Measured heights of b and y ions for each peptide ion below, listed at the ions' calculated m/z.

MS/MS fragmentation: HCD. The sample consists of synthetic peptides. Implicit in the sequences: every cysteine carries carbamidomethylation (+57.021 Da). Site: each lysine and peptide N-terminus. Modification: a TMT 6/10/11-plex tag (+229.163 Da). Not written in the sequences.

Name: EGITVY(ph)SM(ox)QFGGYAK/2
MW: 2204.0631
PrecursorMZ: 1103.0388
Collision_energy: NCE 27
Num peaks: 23
359.21 62 b(1)
376.28 94 y(1)
416.23 21 b(2)
447.31 44 y(2)
529.32 100 b(3)
610.38 14 y(3)
630.37 42 b(4)
667.40 23 y(4)
724.42 48 y(5)
729.43 56 b(5)
871.49 25 y(6)
923.94 4 y(14)++
972.46 20 b(6)
999.55 18 y(7)
1206.53 7 b(8)
1233.61 13 y(9)
1476.64 14 y(10)
1481.66 7 b(10)
1538.68 7 b(11)
1575.71 5 y(11)
1595.70 5 b(12)
1829.80 7 b(14)
1846.86 4 y(14)

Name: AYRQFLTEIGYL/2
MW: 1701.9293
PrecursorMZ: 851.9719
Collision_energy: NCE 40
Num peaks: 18
132.10 5 y(1)
295.17 15 y(2)
301.21 13 b(1)
464.27 9 b(2)
504.80 11 b(6)++
555.32 26 b(7)++
619.84 100 b(8)++
620.34 46 y(10)++
676.38 12 b(9)++
704.89 27 b(10)++
748.43 3 b(4)
786.42 4 b(11)++
895.50 3 b(5)
1008.58 3 b(6)
1109.63 6 b(7)
1238.67 24 b(8)
1239.67 9 y(10)
1408.78 6 b(10)

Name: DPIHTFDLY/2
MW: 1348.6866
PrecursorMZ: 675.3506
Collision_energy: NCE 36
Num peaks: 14
182.08 3 y(1)
295.17 3 y(2)
345.20 41 b(1)
346.70 36 b(4)++
397.22 29 b(5)++
442.25 14 b(2)
470.76 3 b(6)++
528.27 55 b(7)++
555.33 100 b(3)
584.81 2 b(8)++
692.39 16 b(4)
793.44 2 b(5)
795.37 1 y(6)
1055.54 3 b(7)

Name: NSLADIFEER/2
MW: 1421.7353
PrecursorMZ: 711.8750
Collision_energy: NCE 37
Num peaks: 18
175.12 41 y(1)
304.16 49 y(2)
344.21 17 b(1)
431.25 18 b(2)
433.20 3 y(3)
544.33 15 b(3)
580.27 5 y(4)
615.37 12 b(4)
693.36 65 y(5)
730.39 100 b(5)
808.38 6 y(6)
843.48 33 b(6)
879.42 10 y(7)
990.55 14 b(7)
992.50 7 y(8)
1079.54 13 y(9)
1119.59 14 b(8)
1248.63 9 b(9)

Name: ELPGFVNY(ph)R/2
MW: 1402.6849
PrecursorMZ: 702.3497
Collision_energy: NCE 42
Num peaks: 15
175.12 26 y(1)
359.21 100 b(1)
418.15 6 y(2)
472.30 37 b(2)
532.19 6 y(3)
569.35 3 b(3)
626.37 23 b(4)
631.26 5 y(4)
773.44 17 b(5)
778.33 3 y(5)
835.35 8 y(6)
932.40 22 y(7)
986.55 2 b(7)
1045.49 4 y(8)
1229.58 2 b(8)

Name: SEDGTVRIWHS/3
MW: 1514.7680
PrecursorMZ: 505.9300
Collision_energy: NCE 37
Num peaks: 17
106.05 4 y(1)
243.11 18 y(2)
317.20 7 b(1)
429.19 3 y(3)
446.24 16 b(2)
487.76 100 b(7)++
544.30 41 b(8)++
561.27 69 b(3)
618.29 29 b(4)
637.34 48 b(9)++
698.37 4 y(5)
705.87 7 b(10)++
719.34 28 b(5)
818.41 10 b(6)
955.51 4 y(8)
1070.54 5 y(9)
1087.59 6 b(8)

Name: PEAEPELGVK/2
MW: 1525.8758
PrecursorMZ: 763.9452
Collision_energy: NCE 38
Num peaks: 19
327.22 2 b(1)
376.28 100 y(1)
436.28 1 y(6)++
456.27 79 b(2)
475.34 19 y(2)
527.30 54 b(3)
532.37 49 y(3)
645.45 31 y(4)
656.35 94 b(4)
753.40 4 b(5)
774.49 5 y(5)
871.55 75 y(6)
882.44 21 b(6)
995.52 11 b(7)
1000.59 8 y(7)
1052.55 13 b(8)
1071.62 9 y(8)
1151.61 7 b(9)
1200.67 2 y(9)

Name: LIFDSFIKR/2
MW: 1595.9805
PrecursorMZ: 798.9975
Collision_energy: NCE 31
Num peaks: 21
175.12 36 y(1)
343.25 75 b(1)
440.28 37 y(5)++
456.34 41 b(2)
497.80 2 y(6)++
532.38 5 y(2)
571.33 3 y(7)++
603.41 12 b(3)
627.87 8 y(8)++
645.46 2 y(3)
711.94 15 b(8)++
718.43 95 b(4)
792.53 5 y(4)
805.47 4 b(5)
879.56 100 y(5)
952.53 5 b(6)
994.59 16 y(6)
1065.62 6 b(7)
1141.66 41 y(7)
1254.74 50 y(8)
1422.88 21 b(8)

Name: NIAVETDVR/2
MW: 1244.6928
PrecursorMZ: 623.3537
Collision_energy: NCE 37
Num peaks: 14
175.12 19 y(1)
274.19 100 y(2)
344.21 18 b(1)
457.30 13 b(2)
490.26 4 y(4)
528.33 21 b(3)
619.30 1 y(5)
627.40 13 b(4)
718.37 2 y(6)
756.45 9 b(5)
789.41 5 y(7)
857.49 3 b(6)
902.49 3 y(8)
972.52 25 b(7)

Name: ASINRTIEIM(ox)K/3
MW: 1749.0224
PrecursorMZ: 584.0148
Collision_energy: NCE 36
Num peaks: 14
301.21 27 b(1)
376.28 73 y(1)
386.24 55 b(5)++
388.24 36 b(2)
436.76 18 b(6)++
493.30 18 b(7)++
501.32 45 b(3)
523.31 27 y(2)
557.82 100 b(8)++
614.37 27 b(9)++
615.37 36 b(4)
636.40 27 y(3)
725.42 9 y(10)++
1114.64 9 b(8)

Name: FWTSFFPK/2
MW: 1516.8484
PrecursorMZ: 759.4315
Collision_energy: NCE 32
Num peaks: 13
376.28 13 y(1)
377.24 50 b(1)
473.33 100 y(2)
563.32 26 b(2)
620.40 26 y(3)
664.37 18 b(3)
751.40 22 b(4)
767.47 13 y(4)
854.50 23 y(5)
898.47 25 b(5)
955.55 25 y(6)
1045.53 36 b(6)
1141.62 25 y(7)

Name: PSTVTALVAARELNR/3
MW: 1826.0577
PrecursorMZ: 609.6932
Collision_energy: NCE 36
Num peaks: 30
175.12 100 y(1)
289.16 12 y(2)
344.20 4 y(5)++
379.72 5 y(6)++
402.25 34 y(3)
414.26 14 b(2)
415.24 7 y(7)++
464.77 9 y(8)++
515.30 41 b(3)
521.31 3 y(9)++
531.29 29 y(4)
556.83 9 y(10)++
607.35 12 y(11)++
614.37 44 b(4)
648.90 13 b(11)++
656.89 9 y(12)++
707.41 13 y(13)++
713.42 19 b(12)++
715.42 42 b(5)
750.93 21 y(14)++
769.96 13 b(13)++
786.46 98 b(6)
826.98 61 b(14)++
829.46 8 y(7)
899.54 49 b(7)
928.53 6 y(8)
998.61 9 b(8)
1041.62 5 y(9)
1069.65 3 b(9)
1112.65 5 y(10)

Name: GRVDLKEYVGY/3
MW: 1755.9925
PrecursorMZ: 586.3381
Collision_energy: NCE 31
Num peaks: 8
182.08 27 y(1)
239.10 27 y(2)
329.20 100 b(4)++
628.89 18 b(7)++
710.42 36 b(8)++
759.96 18 b(9)++
788.47 18 b(10)++
1100.62 36 y(7)